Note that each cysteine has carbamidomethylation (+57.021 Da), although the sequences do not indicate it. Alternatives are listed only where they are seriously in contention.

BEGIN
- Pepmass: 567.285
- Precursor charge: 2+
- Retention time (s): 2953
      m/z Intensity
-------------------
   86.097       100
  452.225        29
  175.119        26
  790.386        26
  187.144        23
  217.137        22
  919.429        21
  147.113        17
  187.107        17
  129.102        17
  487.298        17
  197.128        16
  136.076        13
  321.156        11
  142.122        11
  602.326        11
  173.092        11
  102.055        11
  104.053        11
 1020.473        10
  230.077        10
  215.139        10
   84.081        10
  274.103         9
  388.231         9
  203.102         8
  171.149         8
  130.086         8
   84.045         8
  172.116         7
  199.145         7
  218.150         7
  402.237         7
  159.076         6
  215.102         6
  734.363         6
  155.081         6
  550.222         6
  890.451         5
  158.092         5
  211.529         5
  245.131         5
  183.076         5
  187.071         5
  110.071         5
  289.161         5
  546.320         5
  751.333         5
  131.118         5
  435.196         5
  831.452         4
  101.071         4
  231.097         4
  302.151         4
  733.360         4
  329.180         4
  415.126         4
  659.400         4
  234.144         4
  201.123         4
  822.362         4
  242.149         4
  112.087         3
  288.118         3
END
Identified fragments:
- 86.097: imm L/I
- 175.119: y1
- 790.386: y7
- 187.144: a2
- 919.429: y8
- 187.107: internal DV-28
- 487.298: y4
- 197.128: b2-18
- 602.326: y5
- 102.055: imm E
- 104.053: imm M
- 1020.473: y9
- 215.139: b2
- 388.231: y3
- 203.102: internal TE-28
- 171.149: internal VV-28
- 84.045: imm E-18
- 199.145: internal VV
- 159.076: internal EG-28
- 215.102: internal DV
- 158.092: y1-17
- 187.071: internal EG
- 289.161: y2
- 231.097: internal TE
- 733.360: y6
- 112.087: imm R-17
- 288.118: internal TEG
Candidates:
1) ITEGMDVVNR (confidence 0.99)
Mods: none; Chemical formula: C46H80N14O17S; Intensity explained: 57%; Bond coverage: 9 of 9; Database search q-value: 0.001; Neutral mass: 1132.555 Da; Order not fixed by the main ion series: none

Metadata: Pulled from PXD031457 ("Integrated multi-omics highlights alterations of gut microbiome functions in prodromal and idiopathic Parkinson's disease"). Experimental condition: organism: human gut metagenome; material: feces; clinical group: idiopathic REM sleep behaviour disorder. The enzyme used for digestion was trypsin. The measurements were made on Q Exactive HF.